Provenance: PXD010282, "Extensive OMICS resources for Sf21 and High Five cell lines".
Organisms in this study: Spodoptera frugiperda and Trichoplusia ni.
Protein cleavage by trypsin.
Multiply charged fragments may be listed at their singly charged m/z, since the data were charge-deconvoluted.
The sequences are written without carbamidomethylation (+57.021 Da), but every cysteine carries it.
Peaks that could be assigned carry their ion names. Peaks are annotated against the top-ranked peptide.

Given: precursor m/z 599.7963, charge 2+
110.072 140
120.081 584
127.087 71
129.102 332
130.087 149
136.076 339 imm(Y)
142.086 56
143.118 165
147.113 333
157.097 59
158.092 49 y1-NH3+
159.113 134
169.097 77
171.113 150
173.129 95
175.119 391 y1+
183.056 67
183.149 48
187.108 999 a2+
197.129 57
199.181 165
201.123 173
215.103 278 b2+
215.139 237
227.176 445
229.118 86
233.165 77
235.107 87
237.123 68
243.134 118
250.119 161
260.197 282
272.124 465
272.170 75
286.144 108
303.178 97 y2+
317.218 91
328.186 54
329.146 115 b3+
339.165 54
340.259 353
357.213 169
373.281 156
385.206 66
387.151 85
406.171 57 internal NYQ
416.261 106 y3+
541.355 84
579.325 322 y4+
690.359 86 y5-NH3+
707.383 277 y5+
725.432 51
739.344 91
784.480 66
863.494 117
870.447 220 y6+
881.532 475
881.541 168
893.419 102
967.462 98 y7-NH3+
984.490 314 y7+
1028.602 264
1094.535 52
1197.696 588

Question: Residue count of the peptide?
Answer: Its length is 9 residues.

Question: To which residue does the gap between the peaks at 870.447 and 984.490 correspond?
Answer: The spacing of 114.043 matches asparagine (N), whose residue mass is 114.043.

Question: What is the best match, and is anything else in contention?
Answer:
* DVNYQYLQR - 0.99

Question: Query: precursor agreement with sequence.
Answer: A theoretical m/z of 599.7962 puts the error at +0.2 ppm.

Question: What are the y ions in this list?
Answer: y1, y2, y3, y4, y5, y6 and y7.

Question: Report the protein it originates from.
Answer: Carnitine O-palmitoyltransferase 2, mitochondrial (LOC118265397, A0A9R0EHN1, Spodoptera frugiperda), residues 30 to 38; it is shared, with other genes numbering 1.